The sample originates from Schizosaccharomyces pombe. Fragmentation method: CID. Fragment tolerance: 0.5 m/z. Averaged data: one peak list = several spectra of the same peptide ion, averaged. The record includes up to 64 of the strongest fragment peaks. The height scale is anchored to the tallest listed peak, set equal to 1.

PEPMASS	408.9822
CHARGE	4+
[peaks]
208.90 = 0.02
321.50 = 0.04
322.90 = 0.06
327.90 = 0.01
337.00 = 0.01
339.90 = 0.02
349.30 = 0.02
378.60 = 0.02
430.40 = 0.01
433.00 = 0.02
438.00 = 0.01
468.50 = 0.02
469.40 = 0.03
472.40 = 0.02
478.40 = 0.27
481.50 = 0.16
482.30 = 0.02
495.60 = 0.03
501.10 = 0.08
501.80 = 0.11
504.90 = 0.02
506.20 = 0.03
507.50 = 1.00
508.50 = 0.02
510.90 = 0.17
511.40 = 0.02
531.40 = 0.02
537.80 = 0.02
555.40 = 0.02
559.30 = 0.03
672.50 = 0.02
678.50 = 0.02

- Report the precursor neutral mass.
  Neutral mass: 1631.900 Da; formula: (m/z − 1.00728) × 4.

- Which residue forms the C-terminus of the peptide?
  That is lysine (K).

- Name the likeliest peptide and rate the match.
  LSSRDLPSVFDLRK
Reliability: firm
Other contenders: n/a

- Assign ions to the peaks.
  {"339.90": "y(5)(2+)", "433.00": "y(7)(2+)", "481.50": "y(8)(2+)", "321.50": "y(8)(3+)", "507.50": "y(13)(3+)", "559.30": "b(5)", "469.40": "b(9)-H2O(2+)", "478.40": "b(9)(2+) or y(12)(3+)"}

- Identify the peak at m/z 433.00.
  The annotation at m/z 433.00 is y(7)(2+), which stands for the last 7 residues (SVFDLRK), charge 2+.

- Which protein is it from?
  Alpha-actinin-like protein 1 (ain1, O13728), residues 22 to 35.